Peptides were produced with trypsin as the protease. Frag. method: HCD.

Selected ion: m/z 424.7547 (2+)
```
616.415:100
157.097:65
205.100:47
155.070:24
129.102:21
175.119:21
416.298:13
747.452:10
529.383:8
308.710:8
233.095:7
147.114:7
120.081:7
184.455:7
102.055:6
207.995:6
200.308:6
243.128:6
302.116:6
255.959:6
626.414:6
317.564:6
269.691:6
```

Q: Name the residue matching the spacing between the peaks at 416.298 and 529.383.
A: Observed 113.085, residue mass 113.084, matched to leucine or isoleucine (L/I).

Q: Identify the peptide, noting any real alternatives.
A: TMSLLKR
Certainty: 98%

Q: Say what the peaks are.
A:
m/z 175.119: y1
m/z 205.100: a2
m/z 233.095: b2
m/z 302.116: b3-H2O
m/z 308.710: y5++
m/z 416.298: y3
m/z 529.383: y4
m/z 616.415: y5
m/z 747.452: y6